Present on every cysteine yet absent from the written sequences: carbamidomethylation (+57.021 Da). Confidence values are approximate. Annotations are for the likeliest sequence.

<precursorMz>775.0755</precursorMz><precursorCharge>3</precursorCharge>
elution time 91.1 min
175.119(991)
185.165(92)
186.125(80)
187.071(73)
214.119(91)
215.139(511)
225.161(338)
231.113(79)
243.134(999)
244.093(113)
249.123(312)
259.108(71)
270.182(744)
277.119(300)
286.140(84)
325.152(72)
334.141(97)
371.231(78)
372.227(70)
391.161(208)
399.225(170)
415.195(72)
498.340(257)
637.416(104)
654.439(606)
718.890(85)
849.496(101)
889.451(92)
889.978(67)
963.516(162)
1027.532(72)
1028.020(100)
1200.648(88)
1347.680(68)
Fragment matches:
175.119: y1+
498.340: y4+
654.439: y5+
889.451: y15++
1027.532: y17++
270.182: b3+
399.225: b4+
637.416: y5-NH3+
849.496: y7-NH3+
1200.648: y10-NH3+
371.231: a4+
186.125: int NV-CO
214.119: int NV
215.139: int IE-CO
243.134: int IE
244.093: int EN
249.123: int EF-CO
259.108: int EF-H2O
277.119: int EF
391.161: int FEN
Best hit: GVIEFENVAFSYTPDRPLIR
Est. probability: 90%
Modifications: none
Formula: C107H163N27O31
Calculated mass: 2322.2008 Da
Precursor error: +1.7 ppm
Residues the ladder does not order: G1-I3, E6-D15, P17-I19

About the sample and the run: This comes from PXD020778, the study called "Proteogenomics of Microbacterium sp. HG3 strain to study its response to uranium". Sample species: Microbacterium sp. Recorded for this sample: strain: HG3. Cleaved with trypsin. Instrument for these spectra: Q Exactive HF.